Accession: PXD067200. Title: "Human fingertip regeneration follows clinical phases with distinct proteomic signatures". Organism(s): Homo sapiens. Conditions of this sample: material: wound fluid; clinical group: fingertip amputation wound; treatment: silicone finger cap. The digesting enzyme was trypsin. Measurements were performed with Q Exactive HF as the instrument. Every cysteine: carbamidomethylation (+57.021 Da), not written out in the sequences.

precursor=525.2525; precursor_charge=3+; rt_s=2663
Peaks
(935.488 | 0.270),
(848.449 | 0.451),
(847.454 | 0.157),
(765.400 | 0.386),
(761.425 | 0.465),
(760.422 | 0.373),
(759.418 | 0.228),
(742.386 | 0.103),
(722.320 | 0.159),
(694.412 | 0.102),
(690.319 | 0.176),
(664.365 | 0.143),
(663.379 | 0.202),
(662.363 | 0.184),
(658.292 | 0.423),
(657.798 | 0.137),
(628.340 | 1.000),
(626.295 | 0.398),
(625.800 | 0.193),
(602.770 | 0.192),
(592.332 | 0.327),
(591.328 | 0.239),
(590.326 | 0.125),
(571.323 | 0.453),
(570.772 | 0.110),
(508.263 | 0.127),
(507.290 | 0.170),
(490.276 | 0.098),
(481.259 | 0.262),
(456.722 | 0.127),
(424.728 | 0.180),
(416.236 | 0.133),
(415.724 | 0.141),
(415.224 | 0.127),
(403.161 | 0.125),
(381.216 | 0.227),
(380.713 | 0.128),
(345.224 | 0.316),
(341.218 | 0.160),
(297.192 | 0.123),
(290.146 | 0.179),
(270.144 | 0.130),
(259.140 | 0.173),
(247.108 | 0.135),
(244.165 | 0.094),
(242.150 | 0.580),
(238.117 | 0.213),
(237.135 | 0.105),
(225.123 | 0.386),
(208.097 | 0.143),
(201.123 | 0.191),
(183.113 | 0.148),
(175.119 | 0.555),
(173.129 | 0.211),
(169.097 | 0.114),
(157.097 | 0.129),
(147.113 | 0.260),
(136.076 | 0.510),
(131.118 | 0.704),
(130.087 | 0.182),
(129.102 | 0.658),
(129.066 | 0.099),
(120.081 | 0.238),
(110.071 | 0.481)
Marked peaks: 175.119: y1 +R | 345.224: y3 +GL | 571.323: y5 +PE | 628.340: y6 +G | 765.400: y7 +H | 456.722: y8²⁺ +M(+15.99) | 602.770: y10²⁺ +YE | 242.150: b2 +LQ | 570.772: y10-CH4SO²⁺ | 657.798: y11-H2O²⁺ | 658.292: y11-NH3²⁺ | 722.320: y12-NH3²⁺ | 225.123: b2-NH3 | 110.071: imm. H | 136.076: imm. Y
Likeliest peptide: LQQYEM(+15.99)HGPEGLR - very high, 99%
Modified residues: oxidation on M6
Chemical formula: C67H104N20O22S
Calculated mass: 1572.7355 Da
Intensity explained: 36%
Backbone bonds with an ion: 8 of 12
Measured neutral mass: 1572.736 Da
Cleavage: one end was not made by the enzyme